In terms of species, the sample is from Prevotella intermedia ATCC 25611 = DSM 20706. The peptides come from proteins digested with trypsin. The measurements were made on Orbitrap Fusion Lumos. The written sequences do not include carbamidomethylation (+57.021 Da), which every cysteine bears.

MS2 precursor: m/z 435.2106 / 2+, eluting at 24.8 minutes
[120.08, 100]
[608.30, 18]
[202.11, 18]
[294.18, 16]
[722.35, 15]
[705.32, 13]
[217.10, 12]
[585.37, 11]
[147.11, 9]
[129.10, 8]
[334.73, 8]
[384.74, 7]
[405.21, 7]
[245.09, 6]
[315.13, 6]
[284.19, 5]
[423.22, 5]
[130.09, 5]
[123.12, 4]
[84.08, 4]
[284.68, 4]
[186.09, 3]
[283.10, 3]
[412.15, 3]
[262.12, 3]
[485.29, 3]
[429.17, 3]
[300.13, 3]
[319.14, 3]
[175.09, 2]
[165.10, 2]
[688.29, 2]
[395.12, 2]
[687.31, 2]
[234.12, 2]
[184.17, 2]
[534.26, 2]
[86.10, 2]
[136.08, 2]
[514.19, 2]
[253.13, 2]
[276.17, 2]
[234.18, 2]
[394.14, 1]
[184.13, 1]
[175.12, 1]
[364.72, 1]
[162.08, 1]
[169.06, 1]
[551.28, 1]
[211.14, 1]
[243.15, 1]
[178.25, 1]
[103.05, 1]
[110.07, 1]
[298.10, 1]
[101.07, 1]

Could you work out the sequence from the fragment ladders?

The precursor sits at m/z 435.2106 with charge 2+, so the neutral mass is 868.407 Da.

y series, C-terminal residue first, counted from water plus a proton (19.018):
y1 147.11: +128.09 = K
y2 294.18: +147.07 = F
y3 423.22: +129.04 = E
y4 551.28: +128.06 = Q
y5 608.30: +57.02 = G
y6 722.35: +114.05 = N
Whole peptide (MH+) minus the last y ion: 147.06 = F

b-ion series, N-terminus onward, starting at 1.007 (a proton):
b2 262.12: +261.11 = maybe F + N; order not shown
b3 319.14: +57.02 = G

Peptide match FNGQEFK; calc. mass 868.408 Da.

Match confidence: 0.99
Matched peaks: y_1 (147.11), y_2 (294.18), y_3 (423.22), y_4 (551.28), y_5 (608.30), y_6 (722.35), b_2 (262.12), b_3 (319.14), y_1-H2O (129.10), y_1-NH3 (130.09), y_2-H2O (276.17), y_3-H2O (405.21), y_4-NH3 (534.26), y_6-NH3 (705.32), b_2-NH3 (245.09), a_2 (234.12), internal GQ (186.09), internal NGQ (300.13), internal GQE (315.13), internal NGQE (429.17), imm(K-NH3) (84.08), imm(Q) (101.07), imm(F) (120.08)